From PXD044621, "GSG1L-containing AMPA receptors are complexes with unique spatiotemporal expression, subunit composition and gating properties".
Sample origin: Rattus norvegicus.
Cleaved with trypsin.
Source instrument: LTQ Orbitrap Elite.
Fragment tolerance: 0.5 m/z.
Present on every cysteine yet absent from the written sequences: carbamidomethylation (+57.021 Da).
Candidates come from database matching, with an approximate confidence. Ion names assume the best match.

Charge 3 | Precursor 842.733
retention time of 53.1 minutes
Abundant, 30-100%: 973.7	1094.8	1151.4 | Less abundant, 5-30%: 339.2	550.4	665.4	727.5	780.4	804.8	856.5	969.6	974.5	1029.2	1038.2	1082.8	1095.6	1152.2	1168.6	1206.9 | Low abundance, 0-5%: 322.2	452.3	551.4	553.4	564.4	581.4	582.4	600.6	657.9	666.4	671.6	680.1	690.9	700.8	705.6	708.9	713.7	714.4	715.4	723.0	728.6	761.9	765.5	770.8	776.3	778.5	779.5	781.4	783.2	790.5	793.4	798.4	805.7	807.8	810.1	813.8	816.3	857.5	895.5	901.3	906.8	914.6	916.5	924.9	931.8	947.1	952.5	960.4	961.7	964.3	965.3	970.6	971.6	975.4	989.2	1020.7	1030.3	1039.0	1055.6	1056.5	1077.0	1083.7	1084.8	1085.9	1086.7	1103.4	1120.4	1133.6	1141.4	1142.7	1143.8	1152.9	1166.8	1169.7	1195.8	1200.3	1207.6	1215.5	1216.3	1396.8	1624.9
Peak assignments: [(550.4, "y4+"), (665.4, "y5+"), (780.4, "y6+"), (895.5, "y7+"), (1055.6, "y8+"), (1168.6, "y9+"), (690.9, "y11++"), (973.7, "y16++"), (1038.2, "y17++"), (1094.8, "y18++"), (1151.4, "y19++"), (339.2, "b3+"), (581.4, "b5+"), (680.1, "b12++"), (989.2, "b17++"), (1029.2, "y17-H2O++"), (727.5, "b13-H2O++"), (804.8, "y20-H2O+++ or y20-NH3+++"), (551.4, "y4+ isotope"), (582.4, "b5+ isotope"), (666.4, "y5+ isotope"), (781.4, "y6+ isotope"), (1056.5, "y8+ isotope"), (1169.7, "y9+ isotope")]
Leading candidate: PQILEPRPQSPDLCDDDVEFR, near certain, 99%
Calculated monoisotopic mass: 2525.1857 Da
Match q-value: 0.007
Taxon: Rattus norvegicus
Observed mass: 2525.177 Da
Order not fixed by the main ion series: P1-Q2, P6-S10, P11-D12, V18-R21